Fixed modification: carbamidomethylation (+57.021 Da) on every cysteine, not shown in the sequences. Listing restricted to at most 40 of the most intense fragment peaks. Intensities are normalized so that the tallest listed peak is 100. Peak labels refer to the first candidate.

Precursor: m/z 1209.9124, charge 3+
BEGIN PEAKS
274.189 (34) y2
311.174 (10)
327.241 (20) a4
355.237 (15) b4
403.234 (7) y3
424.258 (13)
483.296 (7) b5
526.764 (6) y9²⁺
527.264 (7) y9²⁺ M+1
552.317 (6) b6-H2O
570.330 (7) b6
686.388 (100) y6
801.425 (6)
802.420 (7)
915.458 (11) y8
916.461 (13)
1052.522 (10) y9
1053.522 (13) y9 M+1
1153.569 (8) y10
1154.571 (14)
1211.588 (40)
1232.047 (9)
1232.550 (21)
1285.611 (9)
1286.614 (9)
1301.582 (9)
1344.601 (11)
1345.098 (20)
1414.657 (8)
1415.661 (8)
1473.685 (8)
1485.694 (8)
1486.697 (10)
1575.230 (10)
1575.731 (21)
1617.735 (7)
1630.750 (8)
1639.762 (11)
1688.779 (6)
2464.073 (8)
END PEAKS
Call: VAAIQSIFISHPTGEMMQAMAEMTHNDPSVEVR, 0.90
Modifications: none
Formula: C154H247N43O50S4
Theoretical neutral mass: 3626.6990 Da
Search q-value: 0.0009
Measured neutral mass: 3626.715 Da
Residues whose order the peaks leave open: V1-I4, I7-M23, N26-D27, P28-V30, V32-R33

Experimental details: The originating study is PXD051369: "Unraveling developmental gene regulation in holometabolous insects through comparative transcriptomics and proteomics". The sample is from Bombyx mori. The sample: material: whole animal; time: egg, freshly laid (white); stage: egg. enzyme=trypsin. Acquisition details: instrument Orbitrap Exploris 480, fragmentation HCD.